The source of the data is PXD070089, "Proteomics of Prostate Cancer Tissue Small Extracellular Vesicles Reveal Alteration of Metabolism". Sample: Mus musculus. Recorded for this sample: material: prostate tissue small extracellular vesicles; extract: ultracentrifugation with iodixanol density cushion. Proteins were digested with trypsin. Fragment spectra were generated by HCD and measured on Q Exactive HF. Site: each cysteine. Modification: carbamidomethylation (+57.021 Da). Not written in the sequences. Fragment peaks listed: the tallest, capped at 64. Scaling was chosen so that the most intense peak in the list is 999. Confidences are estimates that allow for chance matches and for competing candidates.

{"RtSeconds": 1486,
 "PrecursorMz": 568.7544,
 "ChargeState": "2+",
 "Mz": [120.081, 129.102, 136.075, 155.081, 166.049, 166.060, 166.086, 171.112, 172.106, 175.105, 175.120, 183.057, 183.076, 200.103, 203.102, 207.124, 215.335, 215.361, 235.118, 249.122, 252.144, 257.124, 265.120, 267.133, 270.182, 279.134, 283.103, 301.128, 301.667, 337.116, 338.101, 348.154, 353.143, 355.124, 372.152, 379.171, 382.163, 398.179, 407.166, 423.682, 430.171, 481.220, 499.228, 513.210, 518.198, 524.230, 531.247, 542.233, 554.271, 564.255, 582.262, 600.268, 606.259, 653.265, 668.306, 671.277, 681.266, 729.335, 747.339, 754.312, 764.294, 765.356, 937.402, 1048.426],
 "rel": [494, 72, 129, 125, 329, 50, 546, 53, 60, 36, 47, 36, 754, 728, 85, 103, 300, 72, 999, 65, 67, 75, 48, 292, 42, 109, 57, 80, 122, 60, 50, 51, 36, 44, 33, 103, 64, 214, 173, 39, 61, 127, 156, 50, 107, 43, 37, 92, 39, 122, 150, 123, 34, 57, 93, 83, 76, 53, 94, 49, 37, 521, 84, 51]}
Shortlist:
1. AQGDPHYTTF (near certain, 99%)
Elemental formula: C51H69N13O17
Monoisotopic mass: 1135.4934 Da
Matched intensity: 67%
Backbone bonds with an ion: 7 of 9
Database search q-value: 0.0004
Observed mass: 1135.494 Da
Cleavage: one end was not made by the enzyme
Residues whose order the peaks leave open: A1-Q2, Y7-T8
Identified fragments: F immonium = 120.081 | Y immonium = 136.075 | y1 = 166.086 | a2 = 172.106 | TT-CO internal = 175.105 | b2-NH3 = 183.076 | b2 = 200.103 | TT internal = 203.102 | PH-CO internal = 207.124 | PH internal = 235.118 | y2-H2O = 249.122 | b3 = 257.124 | YT internal = 265.120 | y2 = 267.133 | HY internal = 301.128 | b4-NH3 = 355.124 | b4 = 372.152 | PHY internal = 398.179 | GDPH internal = 407.166 | PHYT internal = 499.228 | DPHY internal = 513.210 | y9-H2O 2+ = 524.230 | y4 = 531.247 | b6 = 606.259 | y5 = 668.306 | y6-H2O = 747.339 | y6 = 765.356 | y8 = 937.402 | y9-NH3 = 1048.426